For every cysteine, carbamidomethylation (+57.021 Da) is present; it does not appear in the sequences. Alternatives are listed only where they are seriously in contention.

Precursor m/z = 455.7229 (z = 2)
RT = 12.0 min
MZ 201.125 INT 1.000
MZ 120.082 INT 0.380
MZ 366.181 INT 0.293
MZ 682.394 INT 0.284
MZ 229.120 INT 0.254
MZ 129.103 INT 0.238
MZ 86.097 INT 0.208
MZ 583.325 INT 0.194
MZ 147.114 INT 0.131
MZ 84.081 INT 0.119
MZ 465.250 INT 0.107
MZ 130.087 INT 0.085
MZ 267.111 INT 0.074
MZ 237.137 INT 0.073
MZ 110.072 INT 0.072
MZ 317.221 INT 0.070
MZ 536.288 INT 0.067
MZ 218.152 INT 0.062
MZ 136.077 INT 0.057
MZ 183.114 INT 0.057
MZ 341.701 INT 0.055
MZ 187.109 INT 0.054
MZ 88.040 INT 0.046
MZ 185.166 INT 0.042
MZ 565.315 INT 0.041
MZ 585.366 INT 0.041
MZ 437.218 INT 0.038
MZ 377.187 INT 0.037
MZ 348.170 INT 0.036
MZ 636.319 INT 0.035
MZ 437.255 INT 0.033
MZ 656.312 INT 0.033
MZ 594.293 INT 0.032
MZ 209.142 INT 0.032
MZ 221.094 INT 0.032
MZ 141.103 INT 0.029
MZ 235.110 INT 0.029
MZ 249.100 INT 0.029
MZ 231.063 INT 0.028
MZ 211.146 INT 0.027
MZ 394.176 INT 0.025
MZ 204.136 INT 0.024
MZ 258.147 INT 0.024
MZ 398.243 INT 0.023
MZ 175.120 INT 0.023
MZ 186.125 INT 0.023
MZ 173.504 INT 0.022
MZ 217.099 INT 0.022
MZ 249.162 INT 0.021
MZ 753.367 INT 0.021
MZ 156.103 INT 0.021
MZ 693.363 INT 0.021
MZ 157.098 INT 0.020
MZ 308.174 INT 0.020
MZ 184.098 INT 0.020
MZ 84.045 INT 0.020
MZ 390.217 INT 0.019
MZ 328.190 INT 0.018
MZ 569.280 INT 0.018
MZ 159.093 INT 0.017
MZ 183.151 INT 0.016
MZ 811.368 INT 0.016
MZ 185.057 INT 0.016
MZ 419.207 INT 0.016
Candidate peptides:
1. VEEYWGK (confidence 0.99)
Mods: none
Chemical formula: C43H59N9O13
Theoretical neutral mass: 909.4232 Da
Intensity explained: 41%
Cleavages seen: 5 of 6
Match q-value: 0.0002
Order not fixed by the main ion series: E3-Y4
Peak annotations:
MZ 201.125 INT 1.000 (a2)
MZ 120.082 INT 0.380 (unassigned)
MZ 366.181 INT 0.293 (unassigned)
MZ 682.394 INT 0.284 (unassigned)
MZ 229.120 INT 0.254 (b2)
MZ 129.103 INT 0.238 (y1-H2O)
MZ 86.097 INT 0.208 (unassigned)
MZ 583.325 INT 0.194 (unassigned)
MZ 147.114 INT 0.131 (y1)
MZ 84.081 INT 0.119 (imm K-NH3)
MZ 465.250 INT 0.107 (unassigned)
MZ 130.087 INT 0.085 (y1-NH3)
MZ 267.111 INT 0.074 (unassigned)
MZ 237.137 INT 0.073 (unassigned)
MZ 110.072 INT 0.072 (unassigned)
MZ 317.221 INT 0.070 (unassigned)
MZ 536.288 INT 0.067 (unassigned)
MZ 218.152 INT 0.062 (unassigned)
MZ 136.077 INT 0.057 (imm Y)
MZ 183.114 INT 0.057 (unassigned)
MZ 341.701 INT 0.055 (unassigned)
MZ 187.109 INT 0.054 (y2-NH3)
MZ 88.040 INT 0.046 (unassigned)
MZ 185.166 INT 0.042 (unassigned)
MZ 565.315 INT 0.041 (unassigned)
MZ 585.366 INT 0.041 (unassigned)
MZ 437.218 INT 0.038 (unassigned)
MZ 377.187 INT 0.037 (unassigned)
MZ 348.170 INT 0.036 (unassigned)
MZ 636.319 INT 0.035 (unassigned)
MZ 437.255 INT 0.033 (unassigned)
MZ 656.312 INT 0.033 (unassigned)
MZ 594.293 INT 0.032 (unassigned)
MZ 209.142 INT 0.032 (unassigned)
MZ 221.094 INT 0.032 (unassigned)
MZ 141.103 INT 0.029 (unassigned)
MZ 235.110 INT 0.029 (unassigned)
MZ 249.100 INT 0.029 (unassigned)
MZ 231.063 INT 0.028 (unassigned)
MZ 211.146 INT 0.027 (unassigned)
MZ 394.176 INT 0.025 (unassigned)
MZ 204.136 INT 0.024 (y2)
MZ 258.147 INT 0.024 (unassigned)
MZ 398.243 INT 0.023 (unassigned)
MZ 175.120 INT 0.023 (unassigned)
MZ 186.125 INT 0.023 (y2-H2O)
MZ 173.504 INT 0.022 (unassigned)
MZ 217.099 INT 0.022 (unassigned)
MZ 249.162 INT 0.021 (unassigned)
MZ 753.367 INT 0.021 (unassigned)
MZ 156.103 INT 0.021 (unassigned)
MZ 693.363 INT 0.021 (unassigned)
MZ 157.098 INT 0.020 (unassigned)
MZ 308.174 INT 0.020 (unassigned)
MZ 184.098 INT 0.020 (unassigned)
MZ 84.045 INT 0.020 (imm E-H2O)
MZ 390.217 INT 0.019 (y3)
MZ 328.190 INT 0.018 (unassigned)
MZ 569.280 INT 0.018 (unassigned)
MZ 159.093 INT 0.017 (imm W)
MZ 183.151 INT 0.016 (unassigned)
MZ 811.368 INT 0.016 (y6)
MZ 185.057 INT 0.016 (unassigned)
MZ 419.207 INT 0.016 (unassigned)

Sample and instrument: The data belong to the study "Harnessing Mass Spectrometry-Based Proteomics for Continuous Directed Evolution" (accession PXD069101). The sample originates from Saccharomyces cerevisiae. Experimental condition: method: nano C18 LC, Orbitrap Fusion DDA, label-free. The protein sample was treated with trypsin for digestion. Peptide fragmentation: HCD.